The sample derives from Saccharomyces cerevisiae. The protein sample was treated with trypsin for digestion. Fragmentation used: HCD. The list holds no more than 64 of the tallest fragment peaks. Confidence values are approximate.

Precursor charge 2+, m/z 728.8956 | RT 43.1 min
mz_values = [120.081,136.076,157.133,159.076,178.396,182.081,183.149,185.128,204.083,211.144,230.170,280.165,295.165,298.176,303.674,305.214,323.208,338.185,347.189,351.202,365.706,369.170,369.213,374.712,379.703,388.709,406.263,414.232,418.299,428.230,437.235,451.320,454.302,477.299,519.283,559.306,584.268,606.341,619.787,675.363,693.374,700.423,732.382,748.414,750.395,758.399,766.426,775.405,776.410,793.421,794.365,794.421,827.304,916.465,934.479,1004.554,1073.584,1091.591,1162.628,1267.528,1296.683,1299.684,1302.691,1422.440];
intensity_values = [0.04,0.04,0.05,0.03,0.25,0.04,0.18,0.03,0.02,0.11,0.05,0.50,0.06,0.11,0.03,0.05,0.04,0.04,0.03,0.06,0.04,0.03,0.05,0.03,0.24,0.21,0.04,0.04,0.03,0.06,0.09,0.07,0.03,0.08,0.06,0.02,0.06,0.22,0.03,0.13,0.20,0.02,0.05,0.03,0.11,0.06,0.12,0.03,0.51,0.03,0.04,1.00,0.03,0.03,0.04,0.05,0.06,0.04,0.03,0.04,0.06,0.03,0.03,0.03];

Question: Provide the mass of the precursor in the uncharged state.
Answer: 1455.777 Da, found by subtracting 1.00728 from the m/z and multiplying the difference by 2.

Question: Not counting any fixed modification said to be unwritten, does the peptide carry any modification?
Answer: Yes, it bears a TMTpro tag on the N-terminus.

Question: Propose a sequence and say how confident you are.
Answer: (tmtpro)-TAESTPLSALY - 99%

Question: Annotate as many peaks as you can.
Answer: y1 at 182.081, y2 at 295.165, b1 at 406.263, b2 at 477.299, b3 at 606.341, b4 at 693.374, b5 at 794.421, b7 at 1004.554, b8 at 1091.591, b9 at 1162.628, b4-H2O at 675.363, b5-H2O at 776.410, b8-H2O at 1073.584, a5 at 766.426, internal-AL-CO at 157.133, internal-SA at 159.076, internal-PL-CO at 183.149, internal-AL at 185.128, internal-PL at 211.144, internal-PLS-H2O at 280.165, internal-PLS at 298.176, internal-PLSA at 369.213, Imm-Y at 136.076, intact tag at 305.214

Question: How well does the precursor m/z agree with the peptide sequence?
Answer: The calculated m/z comes out at 728.8964, for an error of -1.0 ppm.